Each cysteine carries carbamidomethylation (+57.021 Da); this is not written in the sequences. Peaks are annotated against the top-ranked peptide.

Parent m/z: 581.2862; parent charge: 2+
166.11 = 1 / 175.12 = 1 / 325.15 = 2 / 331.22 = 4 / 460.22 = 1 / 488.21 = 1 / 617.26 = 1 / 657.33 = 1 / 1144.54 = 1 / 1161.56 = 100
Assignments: 175.12 is y1; 325.15 is b3; 331.22 is y2; 460.22 is a4; 488.21 is b4; 617.26 is b5; 657.33 is y5-NH3; 1161.56 is prec
Interpretation: (-17.03)-QVNYEVDRR (fairly high, 90%)
PTMs: cyclisation to pyroglutamate on the N-terminus
Formula: C49H76N16O17
Precursor error: +0.4 ppm
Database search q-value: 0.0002
Order not fixed by the main ion series: Q1-N3, V6-D7

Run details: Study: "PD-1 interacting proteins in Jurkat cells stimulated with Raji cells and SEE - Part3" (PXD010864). Sampled organism(s): Homo sapiens. Sample conditions: strain: Jurkat T cells with Raji B cells; material: cell lysate; extract: Strep-Tactin affinity purification of PD-1 complexes. Protease for the digest: trypsin. Instrument for these spectra: Orbitrap Fusion Lumos. Note that fragments of known charge are reported as if singly charged.